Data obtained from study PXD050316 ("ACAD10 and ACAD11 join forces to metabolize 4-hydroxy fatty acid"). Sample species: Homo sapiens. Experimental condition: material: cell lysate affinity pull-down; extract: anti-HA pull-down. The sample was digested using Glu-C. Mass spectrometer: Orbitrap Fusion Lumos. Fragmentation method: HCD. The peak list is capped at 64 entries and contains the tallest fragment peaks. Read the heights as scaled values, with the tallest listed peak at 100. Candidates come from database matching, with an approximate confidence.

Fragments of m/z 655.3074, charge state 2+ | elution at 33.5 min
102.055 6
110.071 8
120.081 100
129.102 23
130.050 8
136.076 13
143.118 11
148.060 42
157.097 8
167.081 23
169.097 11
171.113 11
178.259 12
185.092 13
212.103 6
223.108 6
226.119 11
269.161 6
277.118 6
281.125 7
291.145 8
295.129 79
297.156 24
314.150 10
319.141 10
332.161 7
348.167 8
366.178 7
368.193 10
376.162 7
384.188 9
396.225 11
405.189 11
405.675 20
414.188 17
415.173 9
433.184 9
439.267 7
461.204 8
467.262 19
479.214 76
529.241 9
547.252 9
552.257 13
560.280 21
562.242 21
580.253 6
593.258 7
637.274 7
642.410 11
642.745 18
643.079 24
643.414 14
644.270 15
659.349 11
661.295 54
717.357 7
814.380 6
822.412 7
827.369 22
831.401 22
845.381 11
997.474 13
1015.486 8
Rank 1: VAPAGASYNPSFE
Estimated probability: 0.99
Modified residues: none; Calculated mass: 1308.5986 Da; Precursor mass error: +1.2 ppm; Share of listed intensity explained: 57%; Taxon: Homo sapiens
Annotated peaks:
* 148.060 = y1
* 295.129 = y2
* 479.214 = y4
* 593.258 = y5
* 171.113 = b2
* 396.225 = b5
* 467.262 = b6
* 717.357 = b8
* 831.401 = b9
* 1015.486 = b11
* 130.050 = y1-H2O
* 277.118 = y2-H2O
* 461.204 = y4-H2O
* 814.380 = b9-NH3
* 997.474 = b11-H2O
* 143.118 = a2
* 439.267 = a6
* 157.097 = internal-PS-CO
* 167.081 = internal-PS-H2O
* 169.097 = internal-AP
* 185.092 = internal-PS
* 212.103 = internal-NP
* 226.119 = internal-PAG
* 297.156 = internal-APAG
* 314.150 = internal-PSF-H2O
* 332.161 = internal-PSF
* 384.188 = internal-PAGAS
* 547.252 = internal-PAGASY
* 102.055 = E immonium
* 120.081 = F immonium
* 136.076 = Y immonium